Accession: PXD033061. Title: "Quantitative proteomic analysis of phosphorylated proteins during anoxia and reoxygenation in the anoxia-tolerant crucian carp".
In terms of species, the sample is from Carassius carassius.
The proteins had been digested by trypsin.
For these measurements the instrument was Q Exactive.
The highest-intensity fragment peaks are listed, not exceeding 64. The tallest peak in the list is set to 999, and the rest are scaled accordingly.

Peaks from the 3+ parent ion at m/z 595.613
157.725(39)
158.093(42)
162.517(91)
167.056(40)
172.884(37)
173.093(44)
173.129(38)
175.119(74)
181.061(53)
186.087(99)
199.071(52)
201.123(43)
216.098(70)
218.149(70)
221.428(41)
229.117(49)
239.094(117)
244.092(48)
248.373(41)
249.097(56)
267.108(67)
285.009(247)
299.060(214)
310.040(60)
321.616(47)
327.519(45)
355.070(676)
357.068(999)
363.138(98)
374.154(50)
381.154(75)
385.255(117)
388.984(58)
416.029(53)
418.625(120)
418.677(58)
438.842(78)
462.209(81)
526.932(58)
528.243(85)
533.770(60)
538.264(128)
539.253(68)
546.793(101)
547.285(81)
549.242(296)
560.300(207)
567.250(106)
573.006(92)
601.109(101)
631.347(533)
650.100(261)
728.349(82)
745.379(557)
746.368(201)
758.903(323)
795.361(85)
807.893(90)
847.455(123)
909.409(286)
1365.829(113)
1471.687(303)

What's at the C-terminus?
Lysine, i.e. K.

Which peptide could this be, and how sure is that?
  EHNVSLDNMNADQVAK: almost certain

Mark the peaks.
745.379 = y7 | 631.347 = y6 | 549.242 = b5-H2O | 909.409 = b8 | 560.300 = y5 | 567.250 = b5 | 363.138 = b3-H2O | 795.361 = b7 | 728.349 = y7-NH3 | 462.209 = b4-H2O | 381.154 = b3 | 218.149 = y2 | 539.253 = a5 | 267.108 = b2 | 249.097 = b2-H2O | 201.123 = y2-NH3

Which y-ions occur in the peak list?
y2, y5, y6 and y7.

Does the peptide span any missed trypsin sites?
There are none.

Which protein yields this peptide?
NADH dehydrogenase [ubiquinone] 1 alpha subcomplex subunit 2 (LOC113038293, A0A6P6IY82, Carassius auratus), residues 75 to 90.